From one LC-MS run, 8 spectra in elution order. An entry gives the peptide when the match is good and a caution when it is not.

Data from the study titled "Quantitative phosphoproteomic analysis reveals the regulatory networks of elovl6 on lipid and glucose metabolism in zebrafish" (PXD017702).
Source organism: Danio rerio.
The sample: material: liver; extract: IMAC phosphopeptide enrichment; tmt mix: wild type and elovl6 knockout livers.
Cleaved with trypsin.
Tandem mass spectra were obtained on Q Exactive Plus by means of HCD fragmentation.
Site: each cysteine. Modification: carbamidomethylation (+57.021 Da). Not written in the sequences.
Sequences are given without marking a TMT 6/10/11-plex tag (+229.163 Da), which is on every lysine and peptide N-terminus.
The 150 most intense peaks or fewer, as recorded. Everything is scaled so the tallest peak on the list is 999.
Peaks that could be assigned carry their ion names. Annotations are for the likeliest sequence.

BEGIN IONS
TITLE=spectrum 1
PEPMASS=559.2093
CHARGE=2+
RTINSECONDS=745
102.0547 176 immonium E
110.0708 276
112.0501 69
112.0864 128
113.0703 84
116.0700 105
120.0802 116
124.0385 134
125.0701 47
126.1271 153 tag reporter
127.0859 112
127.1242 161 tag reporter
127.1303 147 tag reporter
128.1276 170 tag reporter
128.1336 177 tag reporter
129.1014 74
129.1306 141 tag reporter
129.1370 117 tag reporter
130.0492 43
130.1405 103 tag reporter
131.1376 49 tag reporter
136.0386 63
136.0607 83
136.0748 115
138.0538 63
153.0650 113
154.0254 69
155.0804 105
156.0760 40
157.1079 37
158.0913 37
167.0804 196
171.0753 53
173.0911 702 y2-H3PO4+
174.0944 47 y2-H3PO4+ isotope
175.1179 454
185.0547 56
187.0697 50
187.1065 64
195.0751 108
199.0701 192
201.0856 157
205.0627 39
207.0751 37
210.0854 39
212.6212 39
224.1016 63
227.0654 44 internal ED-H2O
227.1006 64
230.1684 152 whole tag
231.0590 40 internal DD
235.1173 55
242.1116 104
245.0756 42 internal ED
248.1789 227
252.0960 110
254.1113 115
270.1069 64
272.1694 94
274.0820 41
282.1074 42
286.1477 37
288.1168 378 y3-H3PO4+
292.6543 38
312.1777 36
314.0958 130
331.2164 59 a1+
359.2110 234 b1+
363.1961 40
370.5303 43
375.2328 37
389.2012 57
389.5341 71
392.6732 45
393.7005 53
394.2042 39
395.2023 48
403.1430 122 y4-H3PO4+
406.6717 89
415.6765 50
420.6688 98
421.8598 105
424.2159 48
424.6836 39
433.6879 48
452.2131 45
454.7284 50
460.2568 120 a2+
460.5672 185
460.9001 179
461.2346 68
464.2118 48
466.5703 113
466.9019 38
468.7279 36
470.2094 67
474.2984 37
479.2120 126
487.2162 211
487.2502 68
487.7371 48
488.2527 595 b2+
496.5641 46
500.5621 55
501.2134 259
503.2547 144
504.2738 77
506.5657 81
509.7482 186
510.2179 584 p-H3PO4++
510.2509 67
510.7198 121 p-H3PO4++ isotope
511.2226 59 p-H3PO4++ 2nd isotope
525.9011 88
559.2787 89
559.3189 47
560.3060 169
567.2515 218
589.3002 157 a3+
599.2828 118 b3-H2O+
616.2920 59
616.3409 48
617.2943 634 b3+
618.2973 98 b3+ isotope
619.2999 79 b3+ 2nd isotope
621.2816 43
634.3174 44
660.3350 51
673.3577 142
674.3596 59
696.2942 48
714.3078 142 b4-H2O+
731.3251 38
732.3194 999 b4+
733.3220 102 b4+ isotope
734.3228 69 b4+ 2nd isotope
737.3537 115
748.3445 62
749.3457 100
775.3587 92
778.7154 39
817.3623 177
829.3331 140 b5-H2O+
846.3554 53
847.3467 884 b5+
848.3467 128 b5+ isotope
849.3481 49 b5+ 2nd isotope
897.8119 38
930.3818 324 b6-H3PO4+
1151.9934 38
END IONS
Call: EEEDDT(+79.97)A
Chance of being right: 80%
Neutral mass: 1116.404 Da

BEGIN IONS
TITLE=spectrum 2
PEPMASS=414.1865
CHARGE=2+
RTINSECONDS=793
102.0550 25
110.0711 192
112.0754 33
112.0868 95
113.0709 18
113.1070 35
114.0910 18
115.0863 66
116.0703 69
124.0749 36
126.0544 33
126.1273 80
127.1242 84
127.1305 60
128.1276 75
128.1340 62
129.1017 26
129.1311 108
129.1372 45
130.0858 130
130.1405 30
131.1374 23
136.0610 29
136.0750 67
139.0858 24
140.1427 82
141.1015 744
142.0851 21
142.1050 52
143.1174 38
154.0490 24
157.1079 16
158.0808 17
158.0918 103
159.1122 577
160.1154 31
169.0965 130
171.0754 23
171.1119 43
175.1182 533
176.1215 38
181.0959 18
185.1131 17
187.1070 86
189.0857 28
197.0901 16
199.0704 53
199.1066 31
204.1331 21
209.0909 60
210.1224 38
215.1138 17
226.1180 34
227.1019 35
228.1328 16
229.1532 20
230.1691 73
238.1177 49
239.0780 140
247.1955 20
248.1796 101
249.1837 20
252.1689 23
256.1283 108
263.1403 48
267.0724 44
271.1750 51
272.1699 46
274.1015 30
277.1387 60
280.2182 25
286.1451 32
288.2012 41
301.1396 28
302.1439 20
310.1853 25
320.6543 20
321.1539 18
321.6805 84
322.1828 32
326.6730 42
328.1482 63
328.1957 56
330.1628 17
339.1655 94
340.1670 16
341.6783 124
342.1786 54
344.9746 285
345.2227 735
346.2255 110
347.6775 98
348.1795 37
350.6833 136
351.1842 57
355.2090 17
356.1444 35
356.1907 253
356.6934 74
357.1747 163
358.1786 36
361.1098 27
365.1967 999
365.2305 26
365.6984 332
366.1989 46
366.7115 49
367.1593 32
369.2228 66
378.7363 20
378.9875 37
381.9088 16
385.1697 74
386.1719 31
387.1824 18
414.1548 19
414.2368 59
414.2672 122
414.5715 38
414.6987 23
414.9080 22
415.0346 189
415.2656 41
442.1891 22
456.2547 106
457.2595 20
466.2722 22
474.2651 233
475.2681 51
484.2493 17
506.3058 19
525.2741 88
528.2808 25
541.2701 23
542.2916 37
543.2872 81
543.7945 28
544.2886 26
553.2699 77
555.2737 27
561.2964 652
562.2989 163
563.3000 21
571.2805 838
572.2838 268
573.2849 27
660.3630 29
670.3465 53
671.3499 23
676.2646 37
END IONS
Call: unknown
Neutral mass: 826.358 Da

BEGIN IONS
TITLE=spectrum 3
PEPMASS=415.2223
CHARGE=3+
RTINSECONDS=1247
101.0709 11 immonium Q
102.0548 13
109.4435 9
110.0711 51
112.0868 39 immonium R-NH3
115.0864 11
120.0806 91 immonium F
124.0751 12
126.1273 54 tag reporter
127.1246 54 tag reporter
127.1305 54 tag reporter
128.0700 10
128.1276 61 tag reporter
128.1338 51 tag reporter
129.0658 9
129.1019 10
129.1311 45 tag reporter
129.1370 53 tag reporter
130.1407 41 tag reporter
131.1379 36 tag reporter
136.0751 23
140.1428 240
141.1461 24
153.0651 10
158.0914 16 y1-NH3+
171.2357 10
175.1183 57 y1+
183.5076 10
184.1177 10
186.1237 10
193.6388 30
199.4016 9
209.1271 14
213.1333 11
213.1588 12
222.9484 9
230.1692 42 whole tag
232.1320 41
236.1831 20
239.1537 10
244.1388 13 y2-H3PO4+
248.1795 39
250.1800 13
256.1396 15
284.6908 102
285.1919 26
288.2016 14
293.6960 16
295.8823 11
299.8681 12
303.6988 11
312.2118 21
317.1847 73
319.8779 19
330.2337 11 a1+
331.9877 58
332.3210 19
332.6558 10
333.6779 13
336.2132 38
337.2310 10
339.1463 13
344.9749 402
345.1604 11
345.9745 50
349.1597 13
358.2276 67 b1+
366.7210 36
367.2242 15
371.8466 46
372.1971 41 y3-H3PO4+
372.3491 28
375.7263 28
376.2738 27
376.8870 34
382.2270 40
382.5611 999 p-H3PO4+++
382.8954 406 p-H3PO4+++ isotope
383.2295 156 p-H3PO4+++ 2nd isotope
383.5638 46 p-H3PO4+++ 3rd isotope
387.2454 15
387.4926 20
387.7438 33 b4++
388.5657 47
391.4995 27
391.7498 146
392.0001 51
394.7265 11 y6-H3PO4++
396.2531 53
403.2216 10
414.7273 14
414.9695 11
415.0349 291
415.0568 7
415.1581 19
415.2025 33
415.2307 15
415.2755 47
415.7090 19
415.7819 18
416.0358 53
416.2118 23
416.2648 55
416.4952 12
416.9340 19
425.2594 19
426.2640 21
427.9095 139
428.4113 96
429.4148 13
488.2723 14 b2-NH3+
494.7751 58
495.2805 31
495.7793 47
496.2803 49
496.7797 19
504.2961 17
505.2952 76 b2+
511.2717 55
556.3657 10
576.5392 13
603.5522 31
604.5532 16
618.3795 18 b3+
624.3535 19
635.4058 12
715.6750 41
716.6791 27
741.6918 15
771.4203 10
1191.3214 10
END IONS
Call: QFLRQS(+79.97)R
Chance of being right: 85%
Formula: C48[13C]4H88N16[15N]O16P
Neutral mass: 1242.645 Da

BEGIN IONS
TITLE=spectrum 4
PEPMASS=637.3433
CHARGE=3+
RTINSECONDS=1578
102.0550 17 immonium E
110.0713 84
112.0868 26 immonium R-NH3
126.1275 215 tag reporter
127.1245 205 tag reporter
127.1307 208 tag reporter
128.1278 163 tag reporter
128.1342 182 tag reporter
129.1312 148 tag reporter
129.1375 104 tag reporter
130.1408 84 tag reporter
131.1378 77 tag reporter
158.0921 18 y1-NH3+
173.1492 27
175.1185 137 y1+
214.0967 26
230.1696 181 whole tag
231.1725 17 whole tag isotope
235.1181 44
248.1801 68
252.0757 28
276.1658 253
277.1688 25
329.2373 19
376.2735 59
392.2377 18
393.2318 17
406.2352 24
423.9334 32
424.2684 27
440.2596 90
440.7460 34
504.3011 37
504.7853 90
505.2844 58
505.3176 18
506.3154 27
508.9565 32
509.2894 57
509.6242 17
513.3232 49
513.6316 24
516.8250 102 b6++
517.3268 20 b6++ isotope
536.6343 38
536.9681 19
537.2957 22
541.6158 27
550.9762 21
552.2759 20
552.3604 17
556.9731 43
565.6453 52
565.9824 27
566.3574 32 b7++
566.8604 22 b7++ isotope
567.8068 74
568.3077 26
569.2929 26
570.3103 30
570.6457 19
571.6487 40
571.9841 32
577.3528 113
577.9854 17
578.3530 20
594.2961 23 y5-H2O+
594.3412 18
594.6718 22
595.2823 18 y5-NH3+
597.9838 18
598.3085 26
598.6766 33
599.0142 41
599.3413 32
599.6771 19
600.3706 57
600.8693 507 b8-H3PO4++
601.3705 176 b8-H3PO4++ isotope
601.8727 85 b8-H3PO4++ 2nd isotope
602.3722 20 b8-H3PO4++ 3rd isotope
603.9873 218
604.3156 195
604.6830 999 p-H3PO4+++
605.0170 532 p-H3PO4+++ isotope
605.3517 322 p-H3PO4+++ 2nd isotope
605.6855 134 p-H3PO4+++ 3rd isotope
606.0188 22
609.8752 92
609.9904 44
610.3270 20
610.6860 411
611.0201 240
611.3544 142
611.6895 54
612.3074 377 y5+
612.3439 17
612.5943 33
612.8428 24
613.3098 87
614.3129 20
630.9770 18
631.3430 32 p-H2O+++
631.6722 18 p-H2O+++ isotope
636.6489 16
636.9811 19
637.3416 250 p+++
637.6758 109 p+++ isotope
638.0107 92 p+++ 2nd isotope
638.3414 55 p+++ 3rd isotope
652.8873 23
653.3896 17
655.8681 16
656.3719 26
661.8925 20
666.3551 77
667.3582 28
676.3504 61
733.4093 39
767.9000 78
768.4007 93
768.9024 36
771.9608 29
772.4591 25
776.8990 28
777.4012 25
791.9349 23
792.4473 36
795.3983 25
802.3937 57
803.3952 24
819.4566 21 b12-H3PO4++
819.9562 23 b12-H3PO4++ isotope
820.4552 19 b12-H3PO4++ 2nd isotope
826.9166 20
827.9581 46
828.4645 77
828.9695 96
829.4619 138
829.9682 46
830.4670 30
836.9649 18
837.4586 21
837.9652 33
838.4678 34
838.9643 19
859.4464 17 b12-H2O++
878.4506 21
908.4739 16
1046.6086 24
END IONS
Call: SSTGLKVS(+79.97)PPNER
Chance of being right: 70%
Neutral mass: 1909.008 Da

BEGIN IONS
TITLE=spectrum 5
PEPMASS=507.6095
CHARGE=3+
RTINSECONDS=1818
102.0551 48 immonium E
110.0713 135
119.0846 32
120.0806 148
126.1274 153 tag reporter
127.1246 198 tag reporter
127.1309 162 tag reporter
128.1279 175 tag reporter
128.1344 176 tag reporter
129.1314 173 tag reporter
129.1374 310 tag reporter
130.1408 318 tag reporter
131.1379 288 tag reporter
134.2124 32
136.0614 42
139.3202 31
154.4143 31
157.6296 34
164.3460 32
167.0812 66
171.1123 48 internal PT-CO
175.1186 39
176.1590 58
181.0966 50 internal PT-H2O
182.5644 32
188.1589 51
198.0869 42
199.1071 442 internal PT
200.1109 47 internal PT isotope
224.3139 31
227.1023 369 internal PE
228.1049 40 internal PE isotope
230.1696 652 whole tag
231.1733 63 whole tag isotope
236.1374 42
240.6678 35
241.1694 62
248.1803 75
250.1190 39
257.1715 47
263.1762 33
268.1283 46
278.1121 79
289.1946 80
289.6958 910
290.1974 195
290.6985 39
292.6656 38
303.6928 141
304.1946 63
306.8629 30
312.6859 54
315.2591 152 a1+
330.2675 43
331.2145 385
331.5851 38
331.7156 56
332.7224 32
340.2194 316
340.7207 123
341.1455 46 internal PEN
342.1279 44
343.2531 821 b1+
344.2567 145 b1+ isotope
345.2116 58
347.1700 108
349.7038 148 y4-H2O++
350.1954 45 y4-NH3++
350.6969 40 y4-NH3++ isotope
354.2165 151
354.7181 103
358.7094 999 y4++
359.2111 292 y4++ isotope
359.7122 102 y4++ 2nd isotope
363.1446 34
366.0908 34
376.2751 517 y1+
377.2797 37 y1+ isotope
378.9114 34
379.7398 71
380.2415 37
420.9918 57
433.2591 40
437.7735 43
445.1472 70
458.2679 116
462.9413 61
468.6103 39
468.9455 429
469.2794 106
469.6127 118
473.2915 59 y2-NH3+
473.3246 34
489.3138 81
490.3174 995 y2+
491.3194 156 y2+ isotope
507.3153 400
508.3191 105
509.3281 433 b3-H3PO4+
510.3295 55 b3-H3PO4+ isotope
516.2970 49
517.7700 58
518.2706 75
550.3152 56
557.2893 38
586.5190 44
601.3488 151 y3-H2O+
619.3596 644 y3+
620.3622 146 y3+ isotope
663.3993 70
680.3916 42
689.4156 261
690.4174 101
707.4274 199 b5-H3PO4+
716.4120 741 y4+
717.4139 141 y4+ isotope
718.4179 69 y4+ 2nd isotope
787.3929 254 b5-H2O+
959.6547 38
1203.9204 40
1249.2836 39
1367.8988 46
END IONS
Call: LPS(+79.97)PTPENK
Chance of being right: 95%
Formula: C59[13C]8H112N13[15N]2O22P
Neutral mass: 1519.807 Da

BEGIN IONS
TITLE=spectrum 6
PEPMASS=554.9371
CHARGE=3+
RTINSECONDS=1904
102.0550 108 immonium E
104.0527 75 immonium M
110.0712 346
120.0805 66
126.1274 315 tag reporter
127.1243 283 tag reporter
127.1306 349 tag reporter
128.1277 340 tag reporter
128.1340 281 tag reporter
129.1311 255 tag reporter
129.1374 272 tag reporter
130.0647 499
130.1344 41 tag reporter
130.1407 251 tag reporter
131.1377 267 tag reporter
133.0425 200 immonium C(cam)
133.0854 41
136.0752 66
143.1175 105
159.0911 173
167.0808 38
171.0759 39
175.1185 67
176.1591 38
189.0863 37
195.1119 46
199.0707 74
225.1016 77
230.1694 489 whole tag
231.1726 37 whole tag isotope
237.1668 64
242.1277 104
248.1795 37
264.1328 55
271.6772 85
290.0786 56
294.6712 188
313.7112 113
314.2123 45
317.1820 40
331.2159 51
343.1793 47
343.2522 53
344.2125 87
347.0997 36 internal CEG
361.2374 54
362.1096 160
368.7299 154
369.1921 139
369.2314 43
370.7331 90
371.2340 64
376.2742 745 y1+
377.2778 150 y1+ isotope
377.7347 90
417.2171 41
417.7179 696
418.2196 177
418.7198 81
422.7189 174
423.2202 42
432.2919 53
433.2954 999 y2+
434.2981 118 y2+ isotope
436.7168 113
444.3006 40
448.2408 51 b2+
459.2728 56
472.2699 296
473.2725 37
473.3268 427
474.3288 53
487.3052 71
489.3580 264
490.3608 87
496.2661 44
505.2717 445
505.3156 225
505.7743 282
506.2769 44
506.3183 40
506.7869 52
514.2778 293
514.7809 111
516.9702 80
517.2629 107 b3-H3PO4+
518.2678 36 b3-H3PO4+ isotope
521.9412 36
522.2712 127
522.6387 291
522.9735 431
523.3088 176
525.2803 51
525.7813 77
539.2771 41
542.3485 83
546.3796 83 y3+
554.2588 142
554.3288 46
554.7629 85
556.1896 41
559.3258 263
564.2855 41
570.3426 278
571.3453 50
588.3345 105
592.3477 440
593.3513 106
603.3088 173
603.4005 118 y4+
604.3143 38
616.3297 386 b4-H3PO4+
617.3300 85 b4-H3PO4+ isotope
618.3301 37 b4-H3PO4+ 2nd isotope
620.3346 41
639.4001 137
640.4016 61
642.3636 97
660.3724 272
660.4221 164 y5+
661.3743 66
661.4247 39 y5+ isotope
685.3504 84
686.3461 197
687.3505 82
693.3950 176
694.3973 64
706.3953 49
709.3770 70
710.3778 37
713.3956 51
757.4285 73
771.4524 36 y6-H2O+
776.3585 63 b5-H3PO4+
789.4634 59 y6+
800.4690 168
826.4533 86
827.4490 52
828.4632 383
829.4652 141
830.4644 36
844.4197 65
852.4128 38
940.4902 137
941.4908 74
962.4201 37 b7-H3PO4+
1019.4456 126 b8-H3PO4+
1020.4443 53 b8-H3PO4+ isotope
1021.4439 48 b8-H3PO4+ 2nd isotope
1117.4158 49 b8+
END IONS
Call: SMS(+79.97)VCEGGIGK
Chance of being right: 99%
Formula: C60[13C]8H118N15[15N]2O24PS2
Neutral mass: 1661.789 Da

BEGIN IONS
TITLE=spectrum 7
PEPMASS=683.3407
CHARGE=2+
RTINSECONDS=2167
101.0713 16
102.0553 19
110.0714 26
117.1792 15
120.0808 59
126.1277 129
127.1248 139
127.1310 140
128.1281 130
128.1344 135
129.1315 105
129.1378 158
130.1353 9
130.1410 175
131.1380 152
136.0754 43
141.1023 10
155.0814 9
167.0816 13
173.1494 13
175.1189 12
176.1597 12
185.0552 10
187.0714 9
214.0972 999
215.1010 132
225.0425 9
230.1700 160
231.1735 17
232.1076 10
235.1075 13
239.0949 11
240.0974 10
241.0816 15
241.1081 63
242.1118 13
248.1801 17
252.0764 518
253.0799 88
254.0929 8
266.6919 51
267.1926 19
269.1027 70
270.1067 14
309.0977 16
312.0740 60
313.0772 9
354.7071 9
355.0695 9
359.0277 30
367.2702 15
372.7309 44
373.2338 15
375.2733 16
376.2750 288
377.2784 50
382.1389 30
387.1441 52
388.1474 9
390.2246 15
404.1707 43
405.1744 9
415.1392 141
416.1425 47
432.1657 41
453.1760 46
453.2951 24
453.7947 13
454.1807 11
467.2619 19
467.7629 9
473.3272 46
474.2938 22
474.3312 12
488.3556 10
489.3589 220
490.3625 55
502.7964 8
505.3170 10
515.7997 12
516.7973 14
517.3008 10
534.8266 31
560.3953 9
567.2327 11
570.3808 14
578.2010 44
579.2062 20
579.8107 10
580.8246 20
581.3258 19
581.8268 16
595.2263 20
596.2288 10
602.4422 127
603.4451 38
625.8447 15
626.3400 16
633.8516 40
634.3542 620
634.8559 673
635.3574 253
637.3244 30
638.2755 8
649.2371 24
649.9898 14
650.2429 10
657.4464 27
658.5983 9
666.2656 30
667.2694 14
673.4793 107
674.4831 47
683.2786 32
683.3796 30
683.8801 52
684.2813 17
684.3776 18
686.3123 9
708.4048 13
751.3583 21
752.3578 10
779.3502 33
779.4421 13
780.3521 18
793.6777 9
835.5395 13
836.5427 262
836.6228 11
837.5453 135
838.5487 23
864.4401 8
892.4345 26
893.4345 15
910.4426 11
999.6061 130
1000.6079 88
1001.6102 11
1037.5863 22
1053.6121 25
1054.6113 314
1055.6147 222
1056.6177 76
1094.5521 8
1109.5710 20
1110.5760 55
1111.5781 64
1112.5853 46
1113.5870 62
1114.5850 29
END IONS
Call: unassigned
Neutral mass: 1364.667 Da

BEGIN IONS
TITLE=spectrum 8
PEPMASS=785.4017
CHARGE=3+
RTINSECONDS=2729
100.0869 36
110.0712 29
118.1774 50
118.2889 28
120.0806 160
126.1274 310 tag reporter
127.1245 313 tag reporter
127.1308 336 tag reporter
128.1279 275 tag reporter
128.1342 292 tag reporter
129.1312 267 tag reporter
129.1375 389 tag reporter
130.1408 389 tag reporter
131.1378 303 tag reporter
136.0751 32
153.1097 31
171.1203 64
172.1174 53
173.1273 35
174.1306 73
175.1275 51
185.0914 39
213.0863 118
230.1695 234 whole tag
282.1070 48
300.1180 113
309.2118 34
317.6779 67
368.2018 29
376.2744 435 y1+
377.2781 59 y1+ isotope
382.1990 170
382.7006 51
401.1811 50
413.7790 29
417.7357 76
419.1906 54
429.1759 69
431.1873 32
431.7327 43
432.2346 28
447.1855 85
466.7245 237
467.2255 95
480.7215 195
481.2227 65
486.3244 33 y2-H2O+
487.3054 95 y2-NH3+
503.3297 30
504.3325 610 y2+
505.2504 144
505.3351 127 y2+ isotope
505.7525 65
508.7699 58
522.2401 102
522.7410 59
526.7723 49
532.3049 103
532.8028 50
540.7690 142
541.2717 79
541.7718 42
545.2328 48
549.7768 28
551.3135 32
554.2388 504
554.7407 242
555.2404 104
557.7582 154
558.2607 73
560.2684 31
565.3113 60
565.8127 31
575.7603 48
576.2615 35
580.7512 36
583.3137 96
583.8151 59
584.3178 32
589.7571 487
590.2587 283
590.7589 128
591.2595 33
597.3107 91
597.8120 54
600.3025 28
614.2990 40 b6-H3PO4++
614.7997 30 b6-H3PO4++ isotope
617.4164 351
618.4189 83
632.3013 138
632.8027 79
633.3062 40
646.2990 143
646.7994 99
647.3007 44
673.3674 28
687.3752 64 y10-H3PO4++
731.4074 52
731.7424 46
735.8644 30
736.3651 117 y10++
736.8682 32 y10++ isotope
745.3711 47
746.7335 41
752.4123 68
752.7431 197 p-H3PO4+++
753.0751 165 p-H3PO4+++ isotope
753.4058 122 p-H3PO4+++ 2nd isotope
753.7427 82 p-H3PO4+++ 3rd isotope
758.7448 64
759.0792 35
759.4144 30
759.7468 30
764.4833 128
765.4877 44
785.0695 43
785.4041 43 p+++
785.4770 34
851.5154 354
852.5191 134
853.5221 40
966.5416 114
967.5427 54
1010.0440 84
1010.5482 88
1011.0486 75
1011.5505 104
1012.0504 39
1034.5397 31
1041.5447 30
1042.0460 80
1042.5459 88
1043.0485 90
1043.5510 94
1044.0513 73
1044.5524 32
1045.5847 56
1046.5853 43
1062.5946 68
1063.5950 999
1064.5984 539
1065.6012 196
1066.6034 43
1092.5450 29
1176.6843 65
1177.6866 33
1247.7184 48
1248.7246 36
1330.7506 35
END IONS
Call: S(+79.97)KES(+79.97)QM(+15.99)RAAINQK
Chance of being right: 55%
Competing matches: S(+79.97)KES(+79.97)QM(+15.99)RAANIQK, 10%
Neutral mass: 2353.183 Da